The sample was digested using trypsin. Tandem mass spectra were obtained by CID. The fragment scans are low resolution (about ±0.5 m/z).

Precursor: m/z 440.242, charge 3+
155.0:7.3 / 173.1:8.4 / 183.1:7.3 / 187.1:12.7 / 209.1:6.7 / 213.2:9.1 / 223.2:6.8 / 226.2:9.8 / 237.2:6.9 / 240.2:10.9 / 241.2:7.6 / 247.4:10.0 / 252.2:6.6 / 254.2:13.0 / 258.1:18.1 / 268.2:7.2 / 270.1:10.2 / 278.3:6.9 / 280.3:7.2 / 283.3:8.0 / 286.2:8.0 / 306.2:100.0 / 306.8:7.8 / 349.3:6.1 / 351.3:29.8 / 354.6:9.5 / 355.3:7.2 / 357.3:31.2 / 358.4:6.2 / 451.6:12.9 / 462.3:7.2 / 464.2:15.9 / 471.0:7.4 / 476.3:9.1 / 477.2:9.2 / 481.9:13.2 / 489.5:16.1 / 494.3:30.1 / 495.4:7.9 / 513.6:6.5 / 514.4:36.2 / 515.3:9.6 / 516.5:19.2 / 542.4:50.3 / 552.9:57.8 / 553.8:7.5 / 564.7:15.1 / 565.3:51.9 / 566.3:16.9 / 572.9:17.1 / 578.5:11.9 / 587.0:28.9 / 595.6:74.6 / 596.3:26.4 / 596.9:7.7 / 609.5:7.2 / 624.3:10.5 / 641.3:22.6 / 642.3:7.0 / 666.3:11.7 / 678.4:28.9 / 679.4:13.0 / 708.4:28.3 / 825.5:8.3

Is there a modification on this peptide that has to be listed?
No, none to report.

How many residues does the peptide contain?
11 residues in total.

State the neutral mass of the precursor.
It comes to 1317.704 Da, via (m/z − 1.00728) × 3.

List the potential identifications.
* KYSDFIAHPIK 99%

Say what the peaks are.
y5++ (283.3); a3+ (351.3); y3+ (357.3); y3+ M+1 (358.4); y8++ (471.0); y4-H2O+ or b4-H2O+ (476.3); b4-NH3+ or y4-NH3+ (477.2); b8++ (481.9); y4+ or b4+ (494.3); y9++ (514.4); y5+ (565.3); y5+ M+1 (566.3); b10++ or y10-H2O++ (587.0); y10++ (595.6); b5+ (641.3); b5+ M+1 (642.3); y6+ (678.4); y6+ M+1 (679.4); y7+ or b7+ (825.5)